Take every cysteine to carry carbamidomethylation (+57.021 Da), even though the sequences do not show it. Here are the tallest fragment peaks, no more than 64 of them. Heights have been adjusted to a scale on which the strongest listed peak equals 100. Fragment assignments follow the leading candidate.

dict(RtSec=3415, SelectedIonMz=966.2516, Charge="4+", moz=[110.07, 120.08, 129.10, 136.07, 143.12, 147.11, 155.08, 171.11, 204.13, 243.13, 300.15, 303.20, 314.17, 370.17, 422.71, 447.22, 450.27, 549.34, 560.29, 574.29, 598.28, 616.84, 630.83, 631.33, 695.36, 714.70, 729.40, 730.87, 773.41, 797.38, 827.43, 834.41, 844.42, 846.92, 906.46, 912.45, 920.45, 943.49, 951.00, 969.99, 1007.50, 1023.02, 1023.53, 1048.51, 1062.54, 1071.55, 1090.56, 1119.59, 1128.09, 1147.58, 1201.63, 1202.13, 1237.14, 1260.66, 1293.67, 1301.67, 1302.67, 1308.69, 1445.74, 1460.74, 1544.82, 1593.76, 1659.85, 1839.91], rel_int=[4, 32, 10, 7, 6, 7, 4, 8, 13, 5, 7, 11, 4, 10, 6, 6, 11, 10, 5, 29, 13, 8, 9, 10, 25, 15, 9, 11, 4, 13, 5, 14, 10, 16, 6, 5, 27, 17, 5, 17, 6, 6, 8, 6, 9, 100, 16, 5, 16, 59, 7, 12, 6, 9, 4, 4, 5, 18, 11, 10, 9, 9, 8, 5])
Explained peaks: 147.11 y1, 204.13 y2, 303.20 y3, 450.27 y4, 549.34 y5, 827.43 y7, 1308.69 y11, 1445.74 y12, 1544.82 y13, 1659.85 y14, 951.00 y16++, 1023.02 y18++, 1071.55 y19++, 714.70 y19+++, 1128.09 y20++, 1201.63 y21++, 1237.14 y22++, 1301.67 y23++, 729.40 b7, 844.42 b8, 422.71 b8++, 943.49 b9, 1090.56 b10, 1147.58 b11, 574.29 b11++, 1260.66 b12, 630.83 b12++, 695.36 b13++, 1460.74 b14, 730.87 b14++, 129.10 y1-H2O, 1062.54 y19-H2O++, 1119.59 y20-NH3++, 143.12 internal GI-CO, 155.08 internal PG, 171.11 internal GI, 243.13 internal IE, 300.15 internal GIE, 314.17 internal VDV, 370.17 internal PGSQ, 447.22 internal FGIE, 598.28 internal PGSQID, 110.07 H immonium, 120.08 F immonium, 136.07 Y immonium, 631.33 b12++ M+1, 1023.53 y18++ M+1, 1202.13 y21++ M+1
Leading candidate: [Acetyl]-TKGGMIVDVFGIEAFLPGSQIDVHPIRDYDVFVGK, probability 50%
Precursor neutral mass: 3860.977 Da

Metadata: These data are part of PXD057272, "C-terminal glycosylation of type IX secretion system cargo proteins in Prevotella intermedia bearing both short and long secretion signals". The sample was prepared from Prevotella intermedia ATCC 25611 = DSM 20706. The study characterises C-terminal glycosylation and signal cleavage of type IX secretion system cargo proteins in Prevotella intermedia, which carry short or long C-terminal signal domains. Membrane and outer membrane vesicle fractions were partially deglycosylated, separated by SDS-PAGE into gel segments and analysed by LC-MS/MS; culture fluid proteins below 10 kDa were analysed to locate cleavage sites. Sample conditions: strain: ATCC 25611; medium: brain-heart infusion and tryptic soy broth with hemin, vitamin K and cysteine; time: 24 h growth. Digestion: trypsin. Acquisition instrument: Orbitrap Fusion Lumos.